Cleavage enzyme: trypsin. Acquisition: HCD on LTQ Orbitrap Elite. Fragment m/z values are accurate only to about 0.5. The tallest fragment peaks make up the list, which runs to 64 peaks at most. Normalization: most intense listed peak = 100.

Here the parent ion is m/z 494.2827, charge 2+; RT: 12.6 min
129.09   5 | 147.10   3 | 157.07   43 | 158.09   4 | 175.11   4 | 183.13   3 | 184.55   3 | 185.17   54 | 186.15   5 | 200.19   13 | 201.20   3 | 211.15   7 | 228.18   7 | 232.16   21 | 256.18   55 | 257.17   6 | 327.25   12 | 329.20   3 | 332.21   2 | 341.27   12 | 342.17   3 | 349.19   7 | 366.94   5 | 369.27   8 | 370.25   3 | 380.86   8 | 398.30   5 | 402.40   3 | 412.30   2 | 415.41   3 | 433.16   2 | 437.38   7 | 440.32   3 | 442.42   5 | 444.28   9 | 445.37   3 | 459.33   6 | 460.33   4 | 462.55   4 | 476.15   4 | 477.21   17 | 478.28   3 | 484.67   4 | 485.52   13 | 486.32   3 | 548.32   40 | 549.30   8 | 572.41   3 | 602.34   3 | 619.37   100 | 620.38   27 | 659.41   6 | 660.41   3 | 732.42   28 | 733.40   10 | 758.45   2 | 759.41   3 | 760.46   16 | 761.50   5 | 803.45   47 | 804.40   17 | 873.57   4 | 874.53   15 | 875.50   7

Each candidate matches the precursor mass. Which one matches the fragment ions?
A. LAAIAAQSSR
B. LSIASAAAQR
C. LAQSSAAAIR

LAAIAAQSSR, choice A.

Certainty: high
Peak labels: y1 = 175.11; y3 = 349.19; y4 = 477.21; y5 = 548.32; y6 = 619.37; y7 = 732.42; y8 = 803.45; y9 = 874.53; b2 = 185.17; b3 = 256.18; b4 = 369.27; b5 = 440.32; y3-17 = 332.21; y4-18 = 459.33; y6-17 = 602.34; a2 = 157.07; a3 = 228.18; a4 = 341.27; a5 = 412.30; precursor-18^2+ = 485.52; b4 isotope = 370.25; y4 isotope = 478.28; y5 isotope = 549.30; y6 isotope = 620.38; y7 isotope = 733.40; y8 isotope = 804.40; y9 isotope = 875.50